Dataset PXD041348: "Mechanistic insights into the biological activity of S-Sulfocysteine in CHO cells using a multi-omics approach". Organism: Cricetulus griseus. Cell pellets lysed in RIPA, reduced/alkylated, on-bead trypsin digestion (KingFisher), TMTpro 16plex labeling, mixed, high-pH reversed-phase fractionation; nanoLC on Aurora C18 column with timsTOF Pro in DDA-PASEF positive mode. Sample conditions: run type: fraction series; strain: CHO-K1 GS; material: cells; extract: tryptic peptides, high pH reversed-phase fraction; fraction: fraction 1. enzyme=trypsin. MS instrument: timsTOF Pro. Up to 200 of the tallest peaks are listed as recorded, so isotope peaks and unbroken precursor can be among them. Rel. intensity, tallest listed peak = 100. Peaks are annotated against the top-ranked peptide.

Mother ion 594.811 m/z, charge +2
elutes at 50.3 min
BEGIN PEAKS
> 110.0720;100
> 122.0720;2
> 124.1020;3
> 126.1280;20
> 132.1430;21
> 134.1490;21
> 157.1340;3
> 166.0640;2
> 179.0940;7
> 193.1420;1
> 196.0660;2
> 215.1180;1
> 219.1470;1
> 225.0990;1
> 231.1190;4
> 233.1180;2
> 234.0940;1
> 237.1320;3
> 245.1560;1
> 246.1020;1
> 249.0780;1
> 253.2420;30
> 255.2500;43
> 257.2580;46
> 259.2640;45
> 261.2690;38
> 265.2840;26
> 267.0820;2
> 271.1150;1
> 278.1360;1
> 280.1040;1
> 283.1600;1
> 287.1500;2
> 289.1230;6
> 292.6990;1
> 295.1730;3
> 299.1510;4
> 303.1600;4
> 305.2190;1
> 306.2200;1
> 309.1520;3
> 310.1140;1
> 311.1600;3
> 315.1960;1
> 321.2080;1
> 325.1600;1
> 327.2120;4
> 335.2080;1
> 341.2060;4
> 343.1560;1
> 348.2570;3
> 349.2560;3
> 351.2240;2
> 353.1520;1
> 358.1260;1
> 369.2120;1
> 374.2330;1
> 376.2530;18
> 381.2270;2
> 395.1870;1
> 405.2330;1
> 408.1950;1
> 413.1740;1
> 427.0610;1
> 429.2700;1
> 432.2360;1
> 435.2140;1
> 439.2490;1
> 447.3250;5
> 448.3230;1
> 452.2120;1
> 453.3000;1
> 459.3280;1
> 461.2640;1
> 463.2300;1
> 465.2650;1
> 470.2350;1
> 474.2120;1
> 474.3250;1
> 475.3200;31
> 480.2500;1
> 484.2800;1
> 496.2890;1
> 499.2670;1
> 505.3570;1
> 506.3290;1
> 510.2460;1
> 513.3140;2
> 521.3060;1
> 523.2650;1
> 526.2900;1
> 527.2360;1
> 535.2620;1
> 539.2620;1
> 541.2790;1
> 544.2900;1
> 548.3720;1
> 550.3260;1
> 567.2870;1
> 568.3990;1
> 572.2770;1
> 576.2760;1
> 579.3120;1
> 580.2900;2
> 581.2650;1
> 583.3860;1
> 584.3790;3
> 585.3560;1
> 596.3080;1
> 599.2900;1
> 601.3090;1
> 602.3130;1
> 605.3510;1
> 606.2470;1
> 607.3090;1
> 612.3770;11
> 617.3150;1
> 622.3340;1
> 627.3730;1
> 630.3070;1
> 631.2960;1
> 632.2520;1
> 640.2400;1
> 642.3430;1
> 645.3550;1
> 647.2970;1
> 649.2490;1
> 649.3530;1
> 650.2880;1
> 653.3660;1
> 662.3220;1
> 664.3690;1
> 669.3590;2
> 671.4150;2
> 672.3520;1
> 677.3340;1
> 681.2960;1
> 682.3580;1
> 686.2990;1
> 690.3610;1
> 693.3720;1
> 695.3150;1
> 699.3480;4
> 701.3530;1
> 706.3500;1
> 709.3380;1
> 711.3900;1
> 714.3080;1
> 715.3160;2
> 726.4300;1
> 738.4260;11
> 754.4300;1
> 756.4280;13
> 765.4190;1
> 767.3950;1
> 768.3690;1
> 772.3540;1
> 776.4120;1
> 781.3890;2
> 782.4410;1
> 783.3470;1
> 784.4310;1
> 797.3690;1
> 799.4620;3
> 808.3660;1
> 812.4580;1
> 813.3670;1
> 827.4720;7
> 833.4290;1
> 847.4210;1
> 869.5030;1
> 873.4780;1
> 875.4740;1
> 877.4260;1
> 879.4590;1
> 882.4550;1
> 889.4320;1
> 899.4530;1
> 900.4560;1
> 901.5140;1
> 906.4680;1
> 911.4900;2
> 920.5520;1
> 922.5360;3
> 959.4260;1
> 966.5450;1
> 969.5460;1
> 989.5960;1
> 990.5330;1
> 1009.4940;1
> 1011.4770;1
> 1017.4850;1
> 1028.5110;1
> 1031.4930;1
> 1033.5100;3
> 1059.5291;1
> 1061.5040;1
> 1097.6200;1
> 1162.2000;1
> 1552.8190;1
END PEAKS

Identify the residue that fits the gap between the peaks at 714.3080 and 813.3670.
The gap amounts to 99.0590; the matching residue is valine (V) at residue mass 99.0684.

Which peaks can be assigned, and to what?
714.3080 y7 | 813.3670 y8 +V | 376.2530 b1 +[+304.2071]-A | 475.3200 b2 +V | 612.3770 b3 +H | 756.4280 b5 +SG | 827.4720 b6 +A | 341.2060 b4-H2O 2+ | 738.4260 b5-H2O | 405.2330 b6-H2O 2+ | 922.5360 b7-H2O | 348.2570 a1 | 447.3250 a2 | 584.3790 a3 | 110.0720 immonium H | 126.1280 tag reporter | 132.1430 tag reporter | 134.1490 tag reporter

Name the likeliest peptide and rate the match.
[+304.2071]-AVHSGALDD
Certainty: probable, 95%

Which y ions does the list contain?
y7 and y8.

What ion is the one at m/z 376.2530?
Identity of m/z 376.2530: b1 - the first residue (A), charge 1+.

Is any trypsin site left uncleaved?
No, none.

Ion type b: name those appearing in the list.
b1, b2, b3, b5 and b6.